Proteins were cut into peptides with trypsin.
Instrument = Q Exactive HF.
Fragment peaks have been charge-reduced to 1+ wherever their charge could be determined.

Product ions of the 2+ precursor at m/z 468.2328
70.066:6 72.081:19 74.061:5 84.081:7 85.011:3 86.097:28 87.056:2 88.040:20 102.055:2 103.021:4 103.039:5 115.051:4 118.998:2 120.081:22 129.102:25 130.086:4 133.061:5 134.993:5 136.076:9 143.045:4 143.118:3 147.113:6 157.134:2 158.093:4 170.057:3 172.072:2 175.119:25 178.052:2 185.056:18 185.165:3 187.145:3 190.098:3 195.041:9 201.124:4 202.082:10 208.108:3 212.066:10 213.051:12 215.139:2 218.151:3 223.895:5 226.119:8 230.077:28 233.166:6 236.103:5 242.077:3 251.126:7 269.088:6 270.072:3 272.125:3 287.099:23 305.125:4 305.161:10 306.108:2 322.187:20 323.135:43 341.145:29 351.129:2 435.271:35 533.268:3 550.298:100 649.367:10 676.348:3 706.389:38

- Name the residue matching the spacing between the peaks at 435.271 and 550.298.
  With a residue mass of 115.027, aspartate (D) matches the gap of 115.027.

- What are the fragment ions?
  y1 (175.119) | y2 (322.187) | y3 (435.271) | y4 (550.298) | y5 (649.367) | y6 (706.389) | b2 (230.077) | b3 (287.099) | y1-NH3 (158.093) | y2-NH3 (305.161) | y4-NH3 (533.268) | b2-H2O (212.066) | b2-NH3 (213.051) | b3-H2O (269.088) | b3-NH3 (270.072) | a1 (88.040) | a2 (202.082) | internal NG (172.072) | internal GVD (272.125) | V immonium (72.081) | L/I immonium (86.097) | N immonium (87.056) | F immonium (120.081)

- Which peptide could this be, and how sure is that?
  DNGVDIFR 99%

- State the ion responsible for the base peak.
  m/z 550.298 is y4: the last 4 residues (DIFR), charge 1+.

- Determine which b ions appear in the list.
  b2 and b3.